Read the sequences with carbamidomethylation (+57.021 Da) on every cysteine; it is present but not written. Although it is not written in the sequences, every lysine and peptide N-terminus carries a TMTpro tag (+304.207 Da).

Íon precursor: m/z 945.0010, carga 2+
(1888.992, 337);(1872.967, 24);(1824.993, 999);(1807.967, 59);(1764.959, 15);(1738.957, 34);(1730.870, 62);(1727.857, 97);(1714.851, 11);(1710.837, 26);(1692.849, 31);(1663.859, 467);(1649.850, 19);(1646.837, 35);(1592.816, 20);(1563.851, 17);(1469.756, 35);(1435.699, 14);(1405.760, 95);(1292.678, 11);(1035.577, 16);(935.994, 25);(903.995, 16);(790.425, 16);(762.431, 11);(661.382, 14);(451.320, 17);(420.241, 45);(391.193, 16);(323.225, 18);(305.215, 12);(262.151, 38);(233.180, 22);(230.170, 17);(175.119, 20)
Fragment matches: y1 (175.119) | y2 (262.151) | y3 (391.193) | y9 (1469.756) | b1 (420.241) | b3 (661.382) | b4 (790.425) | y6-CH4SO (1035.577) | y8-CH4SO (1292.678) | y9-CH4SO (1405.760) | b8-CH4SO (1563.851) | a4 (762.431) | parent-H2O++ (935.994) | parent (1888.992) | cleaved tag (305.215)
Peptide call: DLQEM(ox)KEESR
Assignment confidence: 0.90
PTMs: oxidation on M5
Theoretical neutral mass: 1887.9857 Da
Error: +0.9 ppm
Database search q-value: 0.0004
Protein match: Solute carrier family 2, facilitated glucose transporter member 1 (SLC2A1, A0A9F2R9L3)
Position in protein: 253-262
Species: Python bivittatus
Residues the ladder does not order: L2-Q3, M5-E7

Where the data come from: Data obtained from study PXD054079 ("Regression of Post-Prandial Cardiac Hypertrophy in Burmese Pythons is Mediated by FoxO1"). The sample derives from Python bivittatus. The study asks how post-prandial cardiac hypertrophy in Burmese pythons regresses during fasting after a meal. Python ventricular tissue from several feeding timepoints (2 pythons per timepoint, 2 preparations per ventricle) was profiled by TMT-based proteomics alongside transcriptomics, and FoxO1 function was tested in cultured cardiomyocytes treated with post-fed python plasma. Digestion enzyme: trypsin. Measured on Q Exactive HF-X. Note that fragments of known charge are reported as if singly charged.